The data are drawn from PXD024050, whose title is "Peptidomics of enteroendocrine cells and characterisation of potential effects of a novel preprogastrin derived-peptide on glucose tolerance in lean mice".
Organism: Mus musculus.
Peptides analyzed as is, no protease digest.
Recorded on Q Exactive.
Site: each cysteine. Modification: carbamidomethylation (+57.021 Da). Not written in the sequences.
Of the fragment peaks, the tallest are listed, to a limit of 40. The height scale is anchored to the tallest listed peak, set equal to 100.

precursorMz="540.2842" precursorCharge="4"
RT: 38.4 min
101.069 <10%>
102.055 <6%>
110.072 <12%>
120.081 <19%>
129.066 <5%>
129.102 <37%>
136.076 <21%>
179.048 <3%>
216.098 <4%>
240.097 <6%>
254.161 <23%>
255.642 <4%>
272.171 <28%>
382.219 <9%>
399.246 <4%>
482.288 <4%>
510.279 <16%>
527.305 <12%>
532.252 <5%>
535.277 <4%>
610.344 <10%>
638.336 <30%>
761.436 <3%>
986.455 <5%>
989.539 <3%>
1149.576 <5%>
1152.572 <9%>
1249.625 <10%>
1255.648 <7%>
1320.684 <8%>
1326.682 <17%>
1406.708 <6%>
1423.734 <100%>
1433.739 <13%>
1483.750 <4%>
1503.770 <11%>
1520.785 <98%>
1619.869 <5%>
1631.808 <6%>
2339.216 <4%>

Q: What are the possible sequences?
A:
- RPQQQPPALRPEVEMEPR [99%]

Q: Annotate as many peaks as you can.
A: 102.055 = imm(E), 254.161 = b2, 255.642 = b4 2+, 272.171 = y2, 382.219 = b3, 510.279 = b4, 532.252 = y4, 610.344 = a5, 638.336 = b5, 986.455 = y8, 1255.648 = y10, 1326.682 = y11, 1406.708 = y12-NH3, 1423.734 = y12, 1503.770 = y13-NH3, 1520.785 = y13, 1631.808 = y14-NH3

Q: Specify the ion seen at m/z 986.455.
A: The peak at m/z 986.455 is the ion y8, which here means the last 8 residues (PEVEMEPR), charge 1+.

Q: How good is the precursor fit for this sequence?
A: That is an error of -1.7 ppm, since the calculated m/z is 540.2851.

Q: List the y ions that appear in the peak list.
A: y2, y4, y8, y10, y11, y12 and y13.